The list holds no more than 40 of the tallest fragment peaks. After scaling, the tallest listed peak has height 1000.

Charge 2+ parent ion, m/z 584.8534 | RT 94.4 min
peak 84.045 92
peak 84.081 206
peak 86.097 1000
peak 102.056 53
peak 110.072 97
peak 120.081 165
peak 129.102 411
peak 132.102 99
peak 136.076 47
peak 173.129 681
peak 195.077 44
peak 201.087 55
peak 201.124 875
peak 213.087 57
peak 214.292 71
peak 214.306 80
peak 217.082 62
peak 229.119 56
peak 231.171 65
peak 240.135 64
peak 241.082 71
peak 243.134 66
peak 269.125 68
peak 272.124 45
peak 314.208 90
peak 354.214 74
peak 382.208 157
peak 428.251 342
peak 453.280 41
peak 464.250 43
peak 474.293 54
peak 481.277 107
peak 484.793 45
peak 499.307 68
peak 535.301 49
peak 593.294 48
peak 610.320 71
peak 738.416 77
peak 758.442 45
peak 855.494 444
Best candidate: SLLPGNLVEKV (likely, 80%); or LSLPGIDINVK (long shot, 10%)
More than one peptide fits the precursor and some of the fragments.
Precursor neutral mass: 1167.692 Da
Fragment annotation for the leading candidate: 84.045 = imm E-H2O, 84.081 = imm K-NH3, 86.097 = imm L/I, 102.056 = imm E, 173.129 = a2, 201.124 = b2, 229.119 = VE internal, 269.125 = PGN internal, 314.208 = b3, 382.208 = LPGN internal, 428.251 = y8 2+, 474.293 = y4, 481.277 = PGNLV internal, 484.793 = y9 2+, 610.320 = PGNLVE internal, 758.442 = y7, 855.494 = y8

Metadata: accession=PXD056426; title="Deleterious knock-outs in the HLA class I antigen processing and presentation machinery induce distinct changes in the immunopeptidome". The sample analysed here came from Homo sapiens. Conditions of this sample: strain: HAP1; material: cultured cells; extract: HLA class I immunopeptides (W6/32 immunoprecipitation). The experiment did not involve protease digestion of the sample. The peptide ions were fragmented by HCD; the mass spectrometer was Q Exactive HF.